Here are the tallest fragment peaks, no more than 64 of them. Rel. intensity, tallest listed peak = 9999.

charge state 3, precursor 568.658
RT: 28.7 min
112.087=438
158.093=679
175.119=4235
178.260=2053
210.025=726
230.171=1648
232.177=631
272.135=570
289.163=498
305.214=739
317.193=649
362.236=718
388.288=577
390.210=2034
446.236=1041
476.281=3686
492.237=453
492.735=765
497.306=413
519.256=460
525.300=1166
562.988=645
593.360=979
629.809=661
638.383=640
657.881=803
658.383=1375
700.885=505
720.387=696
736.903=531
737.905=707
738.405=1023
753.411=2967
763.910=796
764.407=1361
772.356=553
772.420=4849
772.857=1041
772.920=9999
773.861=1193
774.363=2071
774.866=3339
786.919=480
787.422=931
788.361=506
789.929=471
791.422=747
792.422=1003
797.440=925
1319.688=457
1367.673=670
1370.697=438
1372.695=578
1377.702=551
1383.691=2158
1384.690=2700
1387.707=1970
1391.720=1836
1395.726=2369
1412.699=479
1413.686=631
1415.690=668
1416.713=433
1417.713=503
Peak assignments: y1 at 175.119, y2 at 289.163, y3 at 390.210, y4 at 519.256, y5(2+) at 476.281, b1 at 362.236, b2 at 525.300, b3 at 638.383, b4 at 753.411, b5(2+) at 593.360, b6(2+) at 657.881, y1-NH3 at 158.093, y2-NH3 at 272.135, a2 at 497.306, prec-NH3(3+) at 562.988, imm. R-NH3 at 112.087, tag ion at 305.214
Assignment: (tmtpro)-GYLDK(tmtpro)ETNR
Estimated probability: 99%
Competing matches: none
Modifications: a TMTpro tag on the N-terminus and a TMTpro tag on K5 | Calculated mass: 1702.9499 Da | Intensity explained: 26% | Backbone bonds with an ion: 8 of 8 | Protein match: Plectin (Plec, Q9QXS1) | Location: 3305-3313 | Measured neutral mass: 1702.952 Da

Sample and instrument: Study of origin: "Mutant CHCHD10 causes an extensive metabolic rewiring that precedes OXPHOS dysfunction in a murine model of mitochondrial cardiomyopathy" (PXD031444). Species sampled: Mus musculus. Experimental condition: material: heart. Cleavage enzyme: trypsin. The peptide ions were fragmented by HCD; the mass spectrometer was Orbitrap Fusion Lumos.